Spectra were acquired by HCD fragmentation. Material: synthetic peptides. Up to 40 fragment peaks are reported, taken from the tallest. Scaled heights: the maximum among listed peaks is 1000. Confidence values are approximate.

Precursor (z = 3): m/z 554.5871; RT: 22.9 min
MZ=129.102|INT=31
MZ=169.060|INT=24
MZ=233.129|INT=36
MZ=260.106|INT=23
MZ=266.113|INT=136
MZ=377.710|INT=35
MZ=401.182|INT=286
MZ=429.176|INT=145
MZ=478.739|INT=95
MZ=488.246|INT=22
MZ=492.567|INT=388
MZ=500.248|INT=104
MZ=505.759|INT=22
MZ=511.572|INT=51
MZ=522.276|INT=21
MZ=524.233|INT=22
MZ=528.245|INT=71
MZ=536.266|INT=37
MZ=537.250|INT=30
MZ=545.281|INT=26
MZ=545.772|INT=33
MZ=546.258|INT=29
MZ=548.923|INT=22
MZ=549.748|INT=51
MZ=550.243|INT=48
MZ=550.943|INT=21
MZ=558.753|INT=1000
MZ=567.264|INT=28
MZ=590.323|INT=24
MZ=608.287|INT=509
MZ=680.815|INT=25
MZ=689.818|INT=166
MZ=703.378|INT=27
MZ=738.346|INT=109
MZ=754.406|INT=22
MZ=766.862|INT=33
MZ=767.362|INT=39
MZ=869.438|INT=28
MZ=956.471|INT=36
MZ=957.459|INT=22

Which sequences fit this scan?
EGPYVC(cam)SDSGKFTSK
Probability correct: 99%
Close rivals: n/a

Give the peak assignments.
129.102 is y1-H2O+ | 169.060 is b2-H2O+ | 260.106 is internal-VC(cam) | 266.113 is b3-H2O+ | 377.710 is y7++ | 429.176 is b4-H2O+ | 478.739 is y9++ | 492.567 is y13+++ | 511.572 is y14+++ | 528.245 is b5-H2O+ | 546.258 is b5+ | 549.748 is y10-H2O++ | 550.243 is y10-NH3++ | 558.753 is y10++ | 608.287 is y11++ | 680.815 is y12-H2O++ | 689.818 is y12++ | 738.346 is y13++ | 754.406 is y7+ | 766.862 is y14++ | 767.362 is y14++ isotope | 869.438 is y8+ | 956.471 is y9+